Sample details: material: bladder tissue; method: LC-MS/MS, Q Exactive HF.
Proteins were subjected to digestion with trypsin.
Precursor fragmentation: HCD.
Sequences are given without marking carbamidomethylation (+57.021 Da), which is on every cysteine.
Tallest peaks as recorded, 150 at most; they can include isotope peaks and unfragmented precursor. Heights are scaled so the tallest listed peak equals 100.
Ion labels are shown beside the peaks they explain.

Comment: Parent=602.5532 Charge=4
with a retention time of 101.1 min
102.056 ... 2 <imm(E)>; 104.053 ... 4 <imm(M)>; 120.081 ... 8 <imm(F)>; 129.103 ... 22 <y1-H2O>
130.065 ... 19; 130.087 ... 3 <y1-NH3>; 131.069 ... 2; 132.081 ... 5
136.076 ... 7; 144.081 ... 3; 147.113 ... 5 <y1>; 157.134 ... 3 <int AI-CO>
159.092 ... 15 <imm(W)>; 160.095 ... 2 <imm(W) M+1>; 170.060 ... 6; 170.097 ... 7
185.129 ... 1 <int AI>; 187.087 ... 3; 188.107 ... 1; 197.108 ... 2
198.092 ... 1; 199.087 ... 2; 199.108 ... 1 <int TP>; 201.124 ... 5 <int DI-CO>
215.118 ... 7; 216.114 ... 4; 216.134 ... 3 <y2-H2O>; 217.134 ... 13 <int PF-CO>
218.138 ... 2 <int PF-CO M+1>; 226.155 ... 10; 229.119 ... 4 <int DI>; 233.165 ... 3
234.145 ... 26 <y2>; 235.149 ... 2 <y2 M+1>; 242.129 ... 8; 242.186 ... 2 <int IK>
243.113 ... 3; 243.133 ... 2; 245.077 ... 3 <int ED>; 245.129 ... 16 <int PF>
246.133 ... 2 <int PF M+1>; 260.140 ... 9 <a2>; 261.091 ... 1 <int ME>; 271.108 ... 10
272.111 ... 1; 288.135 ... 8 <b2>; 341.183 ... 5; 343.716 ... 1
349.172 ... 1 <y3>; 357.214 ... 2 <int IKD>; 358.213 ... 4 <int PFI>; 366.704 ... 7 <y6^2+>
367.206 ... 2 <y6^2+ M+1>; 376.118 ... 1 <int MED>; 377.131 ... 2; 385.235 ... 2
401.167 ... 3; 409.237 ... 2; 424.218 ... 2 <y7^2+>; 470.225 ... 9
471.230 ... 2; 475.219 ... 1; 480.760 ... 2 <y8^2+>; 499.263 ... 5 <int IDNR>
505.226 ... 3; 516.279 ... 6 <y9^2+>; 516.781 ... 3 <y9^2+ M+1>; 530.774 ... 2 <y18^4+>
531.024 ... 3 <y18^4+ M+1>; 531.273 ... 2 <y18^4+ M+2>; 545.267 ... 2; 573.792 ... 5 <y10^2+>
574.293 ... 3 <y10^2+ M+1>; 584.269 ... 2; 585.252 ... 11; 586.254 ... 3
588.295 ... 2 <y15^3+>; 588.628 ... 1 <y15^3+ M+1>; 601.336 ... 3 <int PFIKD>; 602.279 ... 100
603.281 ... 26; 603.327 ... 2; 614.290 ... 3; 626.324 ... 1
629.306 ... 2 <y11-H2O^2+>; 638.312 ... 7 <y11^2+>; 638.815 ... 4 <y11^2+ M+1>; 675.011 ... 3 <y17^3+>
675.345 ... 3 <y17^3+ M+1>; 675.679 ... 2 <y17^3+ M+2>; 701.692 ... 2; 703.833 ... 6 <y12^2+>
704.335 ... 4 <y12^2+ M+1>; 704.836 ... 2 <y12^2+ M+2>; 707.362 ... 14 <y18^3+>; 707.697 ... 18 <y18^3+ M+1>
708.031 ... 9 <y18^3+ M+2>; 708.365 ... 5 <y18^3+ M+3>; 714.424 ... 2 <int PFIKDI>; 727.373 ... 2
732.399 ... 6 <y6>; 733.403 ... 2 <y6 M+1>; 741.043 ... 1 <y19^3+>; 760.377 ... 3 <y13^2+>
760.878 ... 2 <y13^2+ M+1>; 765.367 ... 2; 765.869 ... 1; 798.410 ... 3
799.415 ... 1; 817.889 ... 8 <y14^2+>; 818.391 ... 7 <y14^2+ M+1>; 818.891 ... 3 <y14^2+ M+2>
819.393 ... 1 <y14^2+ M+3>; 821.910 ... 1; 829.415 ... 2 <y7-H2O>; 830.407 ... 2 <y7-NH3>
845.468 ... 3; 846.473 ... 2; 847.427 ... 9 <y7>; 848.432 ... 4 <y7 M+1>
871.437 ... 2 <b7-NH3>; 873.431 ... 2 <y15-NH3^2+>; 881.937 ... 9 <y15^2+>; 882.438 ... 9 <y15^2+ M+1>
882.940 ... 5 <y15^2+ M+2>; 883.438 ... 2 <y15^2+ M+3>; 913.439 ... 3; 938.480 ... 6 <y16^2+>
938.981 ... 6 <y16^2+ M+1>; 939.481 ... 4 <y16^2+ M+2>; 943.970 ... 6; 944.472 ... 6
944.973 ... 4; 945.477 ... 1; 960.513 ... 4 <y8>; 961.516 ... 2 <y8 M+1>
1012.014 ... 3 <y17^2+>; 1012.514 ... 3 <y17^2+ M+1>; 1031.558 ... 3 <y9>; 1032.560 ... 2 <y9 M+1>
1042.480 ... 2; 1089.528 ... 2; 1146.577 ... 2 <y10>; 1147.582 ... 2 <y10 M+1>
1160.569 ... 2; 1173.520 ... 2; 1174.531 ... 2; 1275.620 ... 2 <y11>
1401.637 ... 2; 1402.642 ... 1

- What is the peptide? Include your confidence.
  WTPFIKDIMEDAIDNRLDSK
Confidence in the match: firm